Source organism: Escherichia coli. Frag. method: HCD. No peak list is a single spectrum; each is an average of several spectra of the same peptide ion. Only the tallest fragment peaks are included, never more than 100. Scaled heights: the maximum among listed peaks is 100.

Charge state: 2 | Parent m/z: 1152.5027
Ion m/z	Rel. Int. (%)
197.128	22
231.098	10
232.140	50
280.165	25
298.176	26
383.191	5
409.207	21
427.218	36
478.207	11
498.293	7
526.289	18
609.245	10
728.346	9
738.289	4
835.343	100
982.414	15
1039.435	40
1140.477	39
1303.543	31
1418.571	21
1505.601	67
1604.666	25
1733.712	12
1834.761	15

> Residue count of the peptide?
20 amino acid residues.

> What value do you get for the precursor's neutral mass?
Take the m/z, subtract 1.00728, multiply what remains by 2, and you get 2302.991 Da.

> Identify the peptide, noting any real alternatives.
C(cam)LPVTEVSDYTGFPEMMDGR (99%)

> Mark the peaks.
835.34 → y7
1505.60 → y13
232.14 → y2
1039.44 → y9
1140.48 → y10
427.22 → int(PVTE)
1303.54 → y11
298.18 → int(PVT)
280.17 → int(PVT-H2O)
1604.67 → y14
197.13 → int(PV)
1418.57 → y12
526.29 → int(PVTEV)
982.41 → y8
1834.76 → y16
1733.71 → y15
478.21 → y4
609.25 → y5
231.10 → int(TE)
738.29 → y6

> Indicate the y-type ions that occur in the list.
y2, y4, y5, y6, y7, y8, y9, y10, y11, y12, y13, y14, y15 and y16.

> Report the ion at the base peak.
The identity of the m/z 835.343 peak is y7: the last 7 residues (PEMMDGR), charge 1+.

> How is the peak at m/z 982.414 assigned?
For m/z 982.414, the assignment is y8: the last 8 residues (FPEMMDGR), charge 1+.